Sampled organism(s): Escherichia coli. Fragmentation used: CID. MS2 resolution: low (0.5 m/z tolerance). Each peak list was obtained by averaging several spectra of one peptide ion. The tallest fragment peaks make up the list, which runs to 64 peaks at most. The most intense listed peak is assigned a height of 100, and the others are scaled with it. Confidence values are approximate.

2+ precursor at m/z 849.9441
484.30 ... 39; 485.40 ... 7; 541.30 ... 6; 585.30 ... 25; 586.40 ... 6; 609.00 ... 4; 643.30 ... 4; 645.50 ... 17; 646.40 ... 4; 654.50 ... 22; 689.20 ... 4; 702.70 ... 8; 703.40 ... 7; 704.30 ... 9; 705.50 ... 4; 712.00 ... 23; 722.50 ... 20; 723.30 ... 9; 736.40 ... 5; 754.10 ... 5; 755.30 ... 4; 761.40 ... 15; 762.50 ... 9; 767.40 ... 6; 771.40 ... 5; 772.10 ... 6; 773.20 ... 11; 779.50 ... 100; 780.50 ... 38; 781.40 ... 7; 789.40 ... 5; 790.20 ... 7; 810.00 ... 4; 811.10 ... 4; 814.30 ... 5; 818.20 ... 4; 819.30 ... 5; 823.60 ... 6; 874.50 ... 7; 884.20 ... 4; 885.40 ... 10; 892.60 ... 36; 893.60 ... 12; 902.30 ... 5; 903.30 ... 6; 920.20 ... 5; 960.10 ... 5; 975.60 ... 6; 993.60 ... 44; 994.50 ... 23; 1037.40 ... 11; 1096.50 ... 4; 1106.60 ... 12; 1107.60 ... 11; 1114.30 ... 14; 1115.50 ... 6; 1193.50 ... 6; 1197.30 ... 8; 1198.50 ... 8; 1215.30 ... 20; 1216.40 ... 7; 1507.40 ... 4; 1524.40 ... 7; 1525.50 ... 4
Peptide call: FEDNSLTIGHTPLVR
P(correct): 99%
Alternatives: -
Modified residues: none | Calculated mass: 1697.8737 Da | Explained intensity: 73% | Bonds covered: 9 of 14 | Protein match: Cysteine synthase A (cysK, P0ABK5) | Taxon: Escherichia coli | Residues whose order the peaks leave open: F1-E2, N4-S5, P12-R15
Ions assigned:
y(4)	484.30
y(4) M+1	485.40
y(5)	585.30
y(5) M+1	586.40
y(12)-H2O++	645.50
y(12)++	654.50
b(6)-NH3	689.20
y(6)-H2O or b(13)-H2O++	704.30
y(13)++	712.00
y(6)	722.50
y(7)-H2O	761.40
y(7)-H2O M+1	762.50
y(7)	779.50
y(7) M+1	780.50
b(7)-H2O	789.40
b(7)-NH3	790.20
y(8)-H2O	874.50
y(8)	892.60
y(8) M+1	893.60
b(8)-H2O	902.30
b(8)-NH3	903.30
y(9)-H2O	975.60
y(9)	993.60
y(9) M+1	994.50
b(10)-H2O	1096.50
y(10)	1106.60
b(10)	1114.30
b(10) M+1	1115.50
b(11)	1215.30
b(11) M+1	1216.40